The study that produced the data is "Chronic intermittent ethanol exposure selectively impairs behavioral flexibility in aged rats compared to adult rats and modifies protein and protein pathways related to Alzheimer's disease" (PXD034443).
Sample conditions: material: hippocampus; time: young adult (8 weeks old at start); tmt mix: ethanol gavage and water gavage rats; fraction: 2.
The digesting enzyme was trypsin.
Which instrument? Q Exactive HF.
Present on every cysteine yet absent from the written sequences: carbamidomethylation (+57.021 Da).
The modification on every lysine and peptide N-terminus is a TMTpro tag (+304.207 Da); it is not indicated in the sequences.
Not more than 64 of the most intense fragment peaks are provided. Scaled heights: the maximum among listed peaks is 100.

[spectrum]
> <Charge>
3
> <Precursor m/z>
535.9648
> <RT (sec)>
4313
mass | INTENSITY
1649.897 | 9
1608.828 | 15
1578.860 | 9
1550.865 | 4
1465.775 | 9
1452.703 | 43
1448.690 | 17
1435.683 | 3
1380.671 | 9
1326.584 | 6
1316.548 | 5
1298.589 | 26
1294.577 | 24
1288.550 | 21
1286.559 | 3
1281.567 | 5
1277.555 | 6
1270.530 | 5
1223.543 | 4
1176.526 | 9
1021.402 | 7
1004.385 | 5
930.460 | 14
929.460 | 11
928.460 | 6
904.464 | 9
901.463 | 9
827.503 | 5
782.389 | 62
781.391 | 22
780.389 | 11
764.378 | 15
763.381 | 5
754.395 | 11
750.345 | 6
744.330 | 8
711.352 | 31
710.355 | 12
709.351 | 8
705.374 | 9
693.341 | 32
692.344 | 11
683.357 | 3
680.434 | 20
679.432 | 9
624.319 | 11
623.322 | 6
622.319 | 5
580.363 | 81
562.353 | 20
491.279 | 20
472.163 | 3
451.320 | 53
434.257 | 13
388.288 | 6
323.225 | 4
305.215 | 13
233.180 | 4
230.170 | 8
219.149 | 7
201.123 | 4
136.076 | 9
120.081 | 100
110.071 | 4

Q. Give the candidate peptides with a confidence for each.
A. EGMSAFVEK (0.99)

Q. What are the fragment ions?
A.
- immonium F, 120.08
- cleaved tag, 305.22
- b1, 434.26
- y1, 451.32
- b2, 491.28
- y2-H2O, 562.35
- y2, 580.36
- b3, 622.32
- y3, 679.43
- b4, 709.35
- b5, 780.39

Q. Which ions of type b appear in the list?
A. b1, b2, b3, b4 and b5.

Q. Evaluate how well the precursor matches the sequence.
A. -0.2 ppm, based on a calculated m/z of 535.9649.

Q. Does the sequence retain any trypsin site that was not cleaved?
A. None.

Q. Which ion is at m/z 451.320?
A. The identity of the m/z 451.320 peak is y1: the last residue (K), charge 1+.